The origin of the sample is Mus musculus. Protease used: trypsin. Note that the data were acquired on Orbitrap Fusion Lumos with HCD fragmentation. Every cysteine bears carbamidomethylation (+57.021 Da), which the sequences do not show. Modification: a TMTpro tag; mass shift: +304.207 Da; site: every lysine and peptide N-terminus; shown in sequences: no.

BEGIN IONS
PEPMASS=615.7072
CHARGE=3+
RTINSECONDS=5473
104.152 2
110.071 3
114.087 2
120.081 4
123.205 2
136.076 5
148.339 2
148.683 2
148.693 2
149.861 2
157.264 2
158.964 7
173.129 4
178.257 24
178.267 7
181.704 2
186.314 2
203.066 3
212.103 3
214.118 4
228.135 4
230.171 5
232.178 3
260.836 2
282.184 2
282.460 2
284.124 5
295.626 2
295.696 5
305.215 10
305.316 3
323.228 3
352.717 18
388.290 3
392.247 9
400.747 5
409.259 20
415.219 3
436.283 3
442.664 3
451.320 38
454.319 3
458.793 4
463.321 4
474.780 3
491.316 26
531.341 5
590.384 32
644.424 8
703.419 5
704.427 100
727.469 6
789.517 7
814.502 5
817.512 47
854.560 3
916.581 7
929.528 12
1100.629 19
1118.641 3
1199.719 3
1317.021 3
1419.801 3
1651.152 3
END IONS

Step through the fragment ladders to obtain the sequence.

Precursor at m/z 615.7072 and 3+, hence neutral mass 1844.100 Da.

y series | from C-terminus | start H2O + H+ (19.018):
y1 451.320: +432.302 = K(+304.21)
y3 727.469: +276.149 = a gap that could be L/I + Y
y4 814.502: +87.033 = S
y5 929.528: +115.026 = D
Beyond the last y ion, up to the whole peptide (MH+): 915.58 = an unresolved gap

The b series goes from the N-terminus, and its starting value is a proton (1.007):
b1 392.247: +391.240 = S with the terminal +304.21
b2 491.316: +99.069 = V
b3 590.384: +99.068 = V
b4 704.427: +114.043 = N
b5 817.512: +113.085 = L/I
b6 916.581: +99.069 = V
b8 1118.641: +202.060 = a gap that could be A + M, or D + S
Between the last b ion and the whole peptide (MH+ - H2O): 708.46 = an unresolved gap

Together the steps give SVVNLVDS<gap 276.149>K, with each open stretch written as its mass. L stands for leucine or isoleucine, which have the same mass.

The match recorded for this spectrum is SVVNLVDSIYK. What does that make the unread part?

IY accounts for the 276.149 gap (calc. 276.147).
Calculated mass 1844.090 Da; observed 1844.100 Da.

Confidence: 99%
Annotated peaks: 136.076 imm Y | 203.066 DS internal | 214.118 VN internal | 228.135 NL internal | 305.215 tag ion | 392.247 b1 | 415.219 LVDS internal | 451.320 y1 | 463.321 a2 | 491.316 b2 | 590.384 b3 | 704.427 b4 | 727.469 y3 | 789.517 a5 | 814.502 y4 | 817.512 b5 | 916.581 b6 | 929.528 y5 | 1100.629 b8-H2O | 1118.641 b8